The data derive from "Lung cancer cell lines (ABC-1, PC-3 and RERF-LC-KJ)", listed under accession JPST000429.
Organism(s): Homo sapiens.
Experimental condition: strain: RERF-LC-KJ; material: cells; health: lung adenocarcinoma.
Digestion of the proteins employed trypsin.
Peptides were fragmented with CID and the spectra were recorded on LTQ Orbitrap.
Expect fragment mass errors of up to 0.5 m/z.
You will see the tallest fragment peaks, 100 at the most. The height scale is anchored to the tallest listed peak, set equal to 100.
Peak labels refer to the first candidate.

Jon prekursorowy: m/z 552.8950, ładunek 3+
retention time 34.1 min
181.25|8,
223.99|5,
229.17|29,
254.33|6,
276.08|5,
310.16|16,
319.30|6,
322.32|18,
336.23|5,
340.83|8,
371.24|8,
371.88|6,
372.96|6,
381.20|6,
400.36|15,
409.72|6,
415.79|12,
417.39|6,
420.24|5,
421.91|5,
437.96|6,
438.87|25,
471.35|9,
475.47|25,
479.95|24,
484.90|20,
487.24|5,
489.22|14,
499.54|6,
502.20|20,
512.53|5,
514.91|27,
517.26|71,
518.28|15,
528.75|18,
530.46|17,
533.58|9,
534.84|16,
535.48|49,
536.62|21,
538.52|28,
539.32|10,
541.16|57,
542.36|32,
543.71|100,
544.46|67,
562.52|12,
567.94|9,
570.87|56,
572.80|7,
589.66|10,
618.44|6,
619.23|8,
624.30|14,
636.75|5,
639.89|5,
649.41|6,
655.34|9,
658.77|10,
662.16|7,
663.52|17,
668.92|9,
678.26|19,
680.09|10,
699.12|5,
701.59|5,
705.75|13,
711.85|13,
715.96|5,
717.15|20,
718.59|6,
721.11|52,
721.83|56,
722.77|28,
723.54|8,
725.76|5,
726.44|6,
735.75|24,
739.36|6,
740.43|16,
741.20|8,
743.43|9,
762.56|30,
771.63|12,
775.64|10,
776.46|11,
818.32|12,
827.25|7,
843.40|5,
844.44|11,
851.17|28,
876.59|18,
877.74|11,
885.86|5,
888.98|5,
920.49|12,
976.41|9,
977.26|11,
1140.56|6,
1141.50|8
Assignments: 319.30 (y(2)); 340.83 (y(5)(2+)); 381.20 (b(6)(2+)); 415.79 (b(7)-H2O(2+)); 420.24 (y(3)); 489.22 (b(8)(2+) or a(4)); 517.26 (y(4)); 518.28 (y(4)+i); 570.87 (y(9)(2+) or b(9)(2+)); 619.23 (b(10)(2+)); 721.11 (y(11)(2+)); 771.63 (y(12)(2+)); 977.26 (b(8))
Suggested sequence: DTYHPM[+15.9949]SEYPTYH [highly likely]
Elemental formula: C74H97N17O25S
Precursor mass error: +4.2 ppm
Bonds covered: 7 of 12
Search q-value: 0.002
Source protein: Mucin-1 (MUC1, P15941)
Taxon: Homo sapiens
Measured neutral mass: 1655.663 Da